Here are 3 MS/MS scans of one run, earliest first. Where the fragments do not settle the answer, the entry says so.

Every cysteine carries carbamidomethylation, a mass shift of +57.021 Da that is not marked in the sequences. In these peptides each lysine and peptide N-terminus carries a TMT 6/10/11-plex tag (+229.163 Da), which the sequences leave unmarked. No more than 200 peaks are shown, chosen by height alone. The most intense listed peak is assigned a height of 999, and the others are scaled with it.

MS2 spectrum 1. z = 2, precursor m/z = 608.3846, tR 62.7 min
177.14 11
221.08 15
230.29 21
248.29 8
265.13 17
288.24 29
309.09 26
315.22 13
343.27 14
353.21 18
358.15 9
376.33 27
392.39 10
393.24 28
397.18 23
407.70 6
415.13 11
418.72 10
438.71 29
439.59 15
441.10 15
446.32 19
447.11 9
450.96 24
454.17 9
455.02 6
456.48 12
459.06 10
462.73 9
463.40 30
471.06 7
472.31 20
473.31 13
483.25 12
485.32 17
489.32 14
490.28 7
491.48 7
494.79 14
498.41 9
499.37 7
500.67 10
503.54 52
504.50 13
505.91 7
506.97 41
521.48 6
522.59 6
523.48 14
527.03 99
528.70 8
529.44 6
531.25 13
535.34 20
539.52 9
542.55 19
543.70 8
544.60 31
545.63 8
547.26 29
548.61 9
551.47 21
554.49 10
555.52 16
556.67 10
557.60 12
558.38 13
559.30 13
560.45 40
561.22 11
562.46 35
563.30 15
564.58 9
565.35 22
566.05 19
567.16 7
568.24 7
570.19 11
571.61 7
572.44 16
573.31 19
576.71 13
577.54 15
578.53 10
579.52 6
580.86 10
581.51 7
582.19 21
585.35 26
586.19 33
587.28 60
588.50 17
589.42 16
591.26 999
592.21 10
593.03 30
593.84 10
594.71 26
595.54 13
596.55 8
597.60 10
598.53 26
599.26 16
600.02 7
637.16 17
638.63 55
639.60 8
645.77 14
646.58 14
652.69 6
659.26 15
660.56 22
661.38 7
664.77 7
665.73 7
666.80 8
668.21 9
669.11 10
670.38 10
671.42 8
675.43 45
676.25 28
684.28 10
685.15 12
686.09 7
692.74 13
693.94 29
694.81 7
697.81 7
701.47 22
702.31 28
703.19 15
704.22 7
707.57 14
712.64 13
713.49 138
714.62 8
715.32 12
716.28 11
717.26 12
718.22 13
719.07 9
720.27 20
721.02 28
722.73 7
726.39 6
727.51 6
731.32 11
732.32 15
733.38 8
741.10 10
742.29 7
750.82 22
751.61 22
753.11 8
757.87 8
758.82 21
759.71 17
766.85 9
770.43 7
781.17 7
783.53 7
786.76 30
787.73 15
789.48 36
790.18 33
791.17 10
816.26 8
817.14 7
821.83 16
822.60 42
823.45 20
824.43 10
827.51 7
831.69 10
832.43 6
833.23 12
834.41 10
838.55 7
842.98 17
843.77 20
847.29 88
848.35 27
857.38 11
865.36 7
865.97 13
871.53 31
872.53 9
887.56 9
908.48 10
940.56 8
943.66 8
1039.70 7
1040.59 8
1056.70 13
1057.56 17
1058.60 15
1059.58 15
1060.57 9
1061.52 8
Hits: no peptide assigned

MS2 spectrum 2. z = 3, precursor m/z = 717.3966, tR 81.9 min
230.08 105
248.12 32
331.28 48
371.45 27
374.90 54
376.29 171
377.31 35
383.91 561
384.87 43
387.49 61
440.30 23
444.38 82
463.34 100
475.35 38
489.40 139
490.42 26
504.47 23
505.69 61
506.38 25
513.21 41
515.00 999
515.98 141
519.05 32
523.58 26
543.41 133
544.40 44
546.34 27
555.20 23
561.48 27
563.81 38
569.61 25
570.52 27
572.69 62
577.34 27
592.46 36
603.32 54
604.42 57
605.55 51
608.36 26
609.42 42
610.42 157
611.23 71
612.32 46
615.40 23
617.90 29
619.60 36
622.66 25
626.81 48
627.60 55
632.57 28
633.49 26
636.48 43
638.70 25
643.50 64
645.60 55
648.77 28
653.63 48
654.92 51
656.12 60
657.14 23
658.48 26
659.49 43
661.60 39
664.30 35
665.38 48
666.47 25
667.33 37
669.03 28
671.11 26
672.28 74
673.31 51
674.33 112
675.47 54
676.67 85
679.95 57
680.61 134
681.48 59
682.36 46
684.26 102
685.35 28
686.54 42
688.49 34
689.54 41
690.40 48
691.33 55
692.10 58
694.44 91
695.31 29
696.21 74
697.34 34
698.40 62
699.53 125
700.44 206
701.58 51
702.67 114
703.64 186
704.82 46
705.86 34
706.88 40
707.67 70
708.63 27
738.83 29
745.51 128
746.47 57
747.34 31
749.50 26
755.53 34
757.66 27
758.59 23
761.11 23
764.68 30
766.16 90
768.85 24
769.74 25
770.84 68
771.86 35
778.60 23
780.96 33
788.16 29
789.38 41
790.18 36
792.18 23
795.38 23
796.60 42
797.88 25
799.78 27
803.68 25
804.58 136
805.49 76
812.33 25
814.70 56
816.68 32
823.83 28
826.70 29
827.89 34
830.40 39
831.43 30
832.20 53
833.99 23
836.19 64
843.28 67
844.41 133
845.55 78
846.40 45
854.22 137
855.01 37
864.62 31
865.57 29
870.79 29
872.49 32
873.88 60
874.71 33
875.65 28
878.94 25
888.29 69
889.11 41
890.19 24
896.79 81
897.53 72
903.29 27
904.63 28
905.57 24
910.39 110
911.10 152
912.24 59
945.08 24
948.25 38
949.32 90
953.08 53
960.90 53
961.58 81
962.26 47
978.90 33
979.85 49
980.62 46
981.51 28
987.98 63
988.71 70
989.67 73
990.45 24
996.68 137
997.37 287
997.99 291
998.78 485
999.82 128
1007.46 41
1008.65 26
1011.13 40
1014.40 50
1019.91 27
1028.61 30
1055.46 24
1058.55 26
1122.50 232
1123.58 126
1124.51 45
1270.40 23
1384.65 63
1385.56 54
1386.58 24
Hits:
1) TLVMAVYDFDRFSK: 0.99
Matched peaks: 331.28 b1, 376.29 y1, 377.31 y1 isotope, 383.91 y4++, 444.38 b2, 463.34 y2, 515.00 y6++, 543.41 b3, 544.40 b3 isotope, 610.42 y3, 611.23 y3 isotope, 674.33 b4, 675.47 b4 isotope, 694.44 y9-H2O++, 703.64 y9++, 745.51 b5, 746.47 b5 isotope, 804.58 y11++, 844.41 b6 or b12++, 854.22 y12++, 910.39 y13++, 1028.61 y6, 1122.50 b8, 1123.58 b8 isotope, 1384.65 b10, 1385.56 b10 isotope

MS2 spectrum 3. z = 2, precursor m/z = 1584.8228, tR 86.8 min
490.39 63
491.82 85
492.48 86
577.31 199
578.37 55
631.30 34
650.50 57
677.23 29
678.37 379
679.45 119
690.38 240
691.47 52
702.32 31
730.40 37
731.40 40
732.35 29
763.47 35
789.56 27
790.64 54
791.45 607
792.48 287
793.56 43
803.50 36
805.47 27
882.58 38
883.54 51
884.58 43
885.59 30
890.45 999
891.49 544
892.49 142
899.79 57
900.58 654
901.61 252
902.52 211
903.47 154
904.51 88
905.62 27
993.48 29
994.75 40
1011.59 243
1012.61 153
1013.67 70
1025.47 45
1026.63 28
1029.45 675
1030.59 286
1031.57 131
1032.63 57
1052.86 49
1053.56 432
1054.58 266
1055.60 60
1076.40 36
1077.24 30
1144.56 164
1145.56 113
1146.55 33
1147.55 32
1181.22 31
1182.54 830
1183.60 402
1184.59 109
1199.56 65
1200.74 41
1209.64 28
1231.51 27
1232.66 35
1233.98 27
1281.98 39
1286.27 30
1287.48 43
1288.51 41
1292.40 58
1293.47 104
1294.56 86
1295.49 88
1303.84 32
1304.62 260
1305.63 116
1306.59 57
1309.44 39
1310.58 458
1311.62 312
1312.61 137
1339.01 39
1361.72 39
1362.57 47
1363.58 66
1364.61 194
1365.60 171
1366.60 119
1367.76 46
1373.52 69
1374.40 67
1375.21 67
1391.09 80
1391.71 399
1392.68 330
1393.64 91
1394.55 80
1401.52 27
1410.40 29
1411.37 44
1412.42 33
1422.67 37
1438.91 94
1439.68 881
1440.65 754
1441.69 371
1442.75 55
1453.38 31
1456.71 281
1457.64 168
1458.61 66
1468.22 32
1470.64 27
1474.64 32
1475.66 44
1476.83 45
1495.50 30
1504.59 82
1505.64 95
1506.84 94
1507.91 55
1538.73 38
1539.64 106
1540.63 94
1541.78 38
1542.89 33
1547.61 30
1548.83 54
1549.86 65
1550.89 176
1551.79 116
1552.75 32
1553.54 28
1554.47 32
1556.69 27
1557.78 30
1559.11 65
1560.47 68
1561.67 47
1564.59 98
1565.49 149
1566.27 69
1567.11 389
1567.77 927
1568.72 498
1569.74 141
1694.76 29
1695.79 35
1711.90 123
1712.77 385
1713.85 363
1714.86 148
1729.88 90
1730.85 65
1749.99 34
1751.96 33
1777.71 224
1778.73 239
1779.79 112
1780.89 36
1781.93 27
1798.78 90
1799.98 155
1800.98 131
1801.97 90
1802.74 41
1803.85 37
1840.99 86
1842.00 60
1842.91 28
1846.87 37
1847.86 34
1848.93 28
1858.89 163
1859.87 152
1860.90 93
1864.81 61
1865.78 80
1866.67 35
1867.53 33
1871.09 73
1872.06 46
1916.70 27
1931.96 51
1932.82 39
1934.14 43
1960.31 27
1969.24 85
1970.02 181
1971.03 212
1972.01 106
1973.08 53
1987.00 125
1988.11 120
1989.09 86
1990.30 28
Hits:
1) YVWLVYEQEQPLSCDEPILSNK: 0.99
Matched peaks: 490.39 y2, 577.31 y3, 578.37 y3 isotope, 678.37 b3, 679.45 b3 isotope, 690.38 y4, 691.47 y4 isotope, 763.47 a4, 791.45 b4, 792.48 b4 isotope, 803.50 y5, 883.54 y6-NH3, 890.45 b5, 891.49 b5 isotope, 900.58 y6, 901.61 y6 isotope, 1011.59 y7-H2O, 1012.61 y7-H2O isotope, 1025.47 a6, 1029.45 y7, 1030.59 y7 isotope, 1053.56 b6, 1054.58 b6 isotope, 1144.56 y8, 1145.56 y8 isotope, 1182.54 b7, 1183.60 b7 isotope, 1304.62 y9, 1305.63 y9 isotope, 1310.58 b8, 1311.62 b8 isotope, 1391.71 y10, 1392.68 y10 isotope, 1422.67 b9-NH3, 1439.68 b9, 1440.65 b9 isotope, 1567.77 b10, 1568.72 b10 isotope, 1711.90 y13-H2O, 1729.88 y13, 1730.85 y13 isotope, 1846.87 b13-H2O, 1858.89 y14, 1859.87 y14 isotope, 1987.00 y15, 1988.11 y15 isotope

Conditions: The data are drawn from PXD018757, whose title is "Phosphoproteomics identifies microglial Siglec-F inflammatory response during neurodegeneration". The sample was taken from Mus musculus. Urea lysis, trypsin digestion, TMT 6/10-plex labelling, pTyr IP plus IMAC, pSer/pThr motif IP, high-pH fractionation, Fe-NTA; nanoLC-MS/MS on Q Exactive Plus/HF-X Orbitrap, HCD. Sample conditions: method: TMT labelled, phosphopeptide enrichment, LC-MS/MS. Enzyme: trypsin. Which fragmentation method? CID. Fragment m/z values are accurate only to about 0.5.